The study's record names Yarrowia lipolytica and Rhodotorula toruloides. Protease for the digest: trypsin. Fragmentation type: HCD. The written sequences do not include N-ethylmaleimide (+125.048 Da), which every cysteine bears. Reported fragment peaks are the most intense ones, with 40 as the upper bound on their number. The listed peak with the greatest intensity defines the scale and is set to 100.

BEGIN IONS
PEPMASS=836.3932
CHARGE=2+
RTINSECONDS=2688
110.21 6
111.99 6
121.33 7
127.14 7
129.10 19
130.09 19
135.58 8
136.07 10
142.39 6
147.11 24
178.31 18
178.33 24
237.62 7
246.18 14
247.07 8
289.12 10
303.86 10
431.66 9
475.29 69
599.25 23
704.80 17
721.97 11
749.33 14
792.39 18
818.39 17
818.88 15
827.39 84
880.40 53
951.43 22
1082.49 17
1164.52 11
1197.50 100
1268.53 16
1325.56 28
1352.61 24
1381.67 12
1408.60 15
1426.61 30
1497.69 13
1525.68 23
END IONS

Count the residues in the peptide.
Peptide length = 16 residues.

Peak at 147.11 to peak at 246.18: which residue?
The gap amounts to 99.07; the matching residue is valine (V) at residue mass 99.07.

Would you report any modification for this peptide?
No, none to report.

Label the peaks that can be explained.
1197.50 [b11]; 827.39 [precursor-H2O(2+)]; 475.29 [y5]; 880.40 [b8]; 1426.61 [b14]; 1325.56 [b13]; 1352.61 [y14]; 147.11 [y1]; 1525.68 [b15]; 599.25 [b11(2+)]; 951.43 [b9]; 129.10 [y1-H2O]; 130.09 [y1-NH3]; 792.39 [y8]; 704.80 [b14-H2O(2+)]; 1268.53 [b12]; 1408.60 [b14-H2O]; 246.18 [y2]; 1497.69 [a15]; 136.07 [Imm-Y]

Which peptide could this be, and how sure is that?
YRGMGSIDAMDAGTVK (99%)

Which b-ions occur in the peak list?
b8, b9, b11, b12, b13, b14 and b15.